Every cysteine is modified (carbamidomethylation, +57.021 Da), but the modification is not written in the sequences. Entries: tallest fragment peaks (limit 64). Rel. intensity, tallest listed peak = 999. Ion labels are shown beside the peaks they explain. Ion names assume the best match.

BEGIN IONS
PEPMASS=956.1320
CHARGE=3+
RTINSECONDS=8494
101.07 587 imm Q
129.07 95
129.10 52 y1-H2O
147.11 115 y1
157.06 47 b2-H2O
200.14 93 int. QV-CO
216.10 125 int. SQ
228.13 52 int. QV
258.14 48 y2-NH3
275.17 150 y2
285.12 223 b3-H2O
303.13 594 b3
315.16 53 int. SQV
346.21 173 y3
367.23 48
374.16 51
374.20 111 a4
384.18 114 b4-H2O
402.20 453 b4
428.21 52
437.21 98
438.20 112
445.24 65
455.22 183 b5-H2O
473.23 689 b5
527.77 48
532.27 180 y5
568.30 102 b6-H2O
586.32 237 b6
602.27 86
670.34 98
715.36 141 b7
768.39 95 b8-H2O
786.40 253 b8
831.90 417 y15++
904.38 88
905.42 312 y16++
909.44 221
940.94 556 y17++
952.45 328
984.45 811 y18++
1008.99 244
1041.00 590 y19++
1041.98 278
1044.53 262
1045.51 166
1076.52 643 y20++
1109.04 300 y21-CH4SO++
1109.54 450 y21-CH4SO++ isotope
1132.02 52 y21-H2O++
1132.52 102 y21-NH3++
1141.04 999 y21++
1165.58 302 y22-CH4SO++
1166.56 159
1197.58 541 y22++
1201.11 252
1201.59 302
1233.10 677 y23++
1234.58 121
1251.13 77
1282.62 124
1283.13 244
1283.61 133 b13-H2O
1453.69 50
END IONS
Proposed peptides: {"SSQVAIEALSAM[Oxidation]PTVRSFANEEGEAQK": "99%"}
Modified residues: oxidation on M12; Theoretical neutral mass: 2865.3815 Da; Mass error: -2.5 ppm; Matched intensity: 76%; Cleavages seen: 14 of 26; From protein: Antigen peptide transporter 1 (TAP1, Q03518); Residues: 363-389; Taxon: Homo sapiens; Residues whose order the peaks leave open: S1-Q3, P13-E22, G23-E24

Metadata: Species sampled: Homo sapiens. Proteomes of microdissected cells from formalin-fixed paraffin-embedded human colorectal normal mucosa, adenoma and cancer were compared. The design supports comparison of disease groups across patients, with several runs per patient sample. The sample: material: colorectal tissue, microdissected cells (FFPE); clinical group: adenoma. The proteins underwent trypsin digestion. Method used for fragmentation: HCD.